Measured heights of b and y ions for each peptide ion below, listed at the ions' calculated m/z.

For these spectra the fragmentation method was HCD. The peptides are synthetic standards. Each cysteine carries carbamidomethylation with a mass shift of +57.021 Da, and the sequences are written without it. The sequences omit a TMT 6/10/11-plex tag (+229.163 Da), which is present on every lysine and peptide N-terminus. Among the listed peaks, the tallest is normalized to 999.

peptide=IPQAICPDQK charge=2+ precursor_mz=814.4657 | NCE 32
-----
(343.254,999) <b1>
(376.276,120) <y1>
(438.726,20) <y5²⁺>
(440.307,20) <b2>
(504.334,519) <y2>
(568.366,70) <b3>
(619.361,30) <y3>
(639.403,120) <b4>
(643.342,220) <y9²⁺>
(716.414,529) <y4>
(752.487,100) <b5>
(876.445,400) <y5>
(912.517,80) <b6>
(989.529,130) <y6>
(1060.566,150) <y7>
(1124.597,100) <b8>
(1188.624,30) <y8>
(1252.656,10) <b9>
(1285.677,739) <y9>
-----

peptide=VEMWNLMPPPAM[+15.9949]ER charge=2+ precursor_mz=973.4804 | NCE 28
-----
(175.119,67) <y1>
(329.239,133) <b1>
(458.281,200) <b2>
(589.322,200) <b3>
(716.340,67) <y6>
(775.401,200) <b4>
(813.392,932) <y7>
(889.444,266) <b5>
(944.433,200) <y8>
(1002.528,466) <b6>
(1133.568,999) <b7>
(1171.560,67) <y10>
(1357.639,67) <y11>
-----

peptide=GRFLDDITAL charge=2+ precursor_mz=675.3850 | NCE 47
-----
(132.102,170) <y1>
(203.139,90) <y2>
(287.192,30) <b1>
(409.740,519) <b5²⁺>
(443.293,50) <b2>
(467.253,999) <b6²⁺>
(523.795,30) <b7²⁺>
(590.361,20) <b3>
(703.445,20) <b4>
(818.472,80) <b5>
(933.499,130) <b6>
-----

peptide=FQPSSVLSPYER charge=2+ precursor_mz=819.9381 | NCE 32
-----
(175.119,350) <y1>
(304.162,30) <y2>
(377.239,549) <b1>
(505.297,819) <b2>
(564.278,150) <y4>
(651.310,110) <y5>
(689.382,50) <b4>
(764.394,100) <y6>
(776.414,130) <b5>
(863.462,60) <y7>
(875.482,190) <b6>
(950.494,50) <y8>
(988.567,220) <b7>
(1037.526,70) <y9>
(1075.599,300) <b8>
(1134.579,999) <y10>
(1262.638,260) <y11>
(1335.715,40) <b10>
(1464.757,150) <b11>
-----

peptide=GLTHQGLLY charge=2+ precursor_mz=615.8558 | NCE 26
-----
(295.165,30) <y2>
(319.695,10) <b4²⁺>
(383.724,140) <b5²⁺>
(412.235,440) <b6²⁺>
(468.777,999) <b7²⁺>
(501.323,30) <b3>
(525.319,669) <b8²⁺>
(593.329,40) <y5>
(638.382,170) <b4>
(730.388,10) <y6>
(766.441,50) <b5>
(823.462,20) <b6>
(936.546,30) <b7>
-----

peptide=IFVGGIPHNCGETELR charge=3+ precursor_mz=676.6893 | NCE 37
-----
(175.119,190) <y1>
(288.203,260) <y2>
(343.254,220) <b1>
(417.246,20) <y3>
(490.323,250) <b2>
(518.293,90) <y4>
(525.819,40) <b8²⁺>
(558.249,180) <y9²⁺>
(582.840,30) <b9²⁺>
(589.391,130) <b3>
(606.775,140) <y10²⁺>
(646.413,170) <b4>
(703.434,999) <b5>
(755.887,20) <b12²⁺>
(816.518,440) <b6>
(864.388,200) <y7>
(978.431,420) <y8>
(1115.490,130) <y9>
(1212.543,130) <y10>
(1439.670,10) <y13>
-----

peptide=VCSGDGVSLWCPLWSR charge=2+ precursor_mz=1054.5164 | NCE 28
-----
(175.119,113) <y1>
(262.151,98) <y2>
(329.239,422) <b1>
(448.230,70) <y3>
(489.269,141) <b2>
(576.301,84) <b3>
(633.323,42) <b4>
(658.367,253) <y5>
(748.350,999) <b5>
(805.371,56) <b6>
(818.398,141) <y6>
(904.440,197) <b7>
(991.472,70) <b8>
(1004.477,113) <y7>
(1104.556,155) <b9>
(1117.561,28) <y8>
(1204.593,127) <y9>
(1290.635,70) <b10>
(1360.683,394) <y11>
(1450.666,84) <b11>
(1532.731,28) <y13>
(1619.763,28) <y14>
(1660.802,14) <b13>
(1779.794,56) <y15>
-----